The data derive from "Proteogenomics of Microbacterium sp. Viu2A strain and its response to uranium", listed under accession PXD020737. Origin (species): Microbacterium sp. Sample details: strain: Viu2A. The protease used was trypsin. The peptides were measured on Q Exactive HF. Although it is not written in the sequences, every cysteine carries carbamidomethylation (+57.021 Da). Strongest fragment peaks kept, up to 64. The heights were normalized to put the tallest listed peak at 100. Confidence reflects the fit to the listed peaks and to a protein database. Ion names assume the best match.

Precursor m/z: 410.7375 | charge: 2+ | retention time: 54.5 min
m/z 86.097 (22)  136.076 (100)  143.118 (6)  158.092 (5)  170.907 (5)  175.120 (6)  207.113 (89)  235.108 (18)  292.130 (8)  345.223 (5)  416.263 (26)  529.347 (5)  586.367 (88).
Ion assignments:
  175.120 y1 +R
  345.223 y3 +GL
  416.263 y4 +A
  529.347 y5 +L
  586.367 y6 +G
  235.108 b2 +AY
  292.130 b3 +G
  158.092 y1-NH3
  207.113 a2
  86.097 imm L/I
  136.076 imm Y
Possible sequences: {"AYGLAGLR": "very high, 99%"}
Modified residues: none | Chemical formula: C37H61N11O10 | Calculated monoisotopic mass: 819.4603 Da | Share of listed intensity explained: 97% | Observed mass: 819.460 Da | Order taken from the database: A1-Y2, G6-L7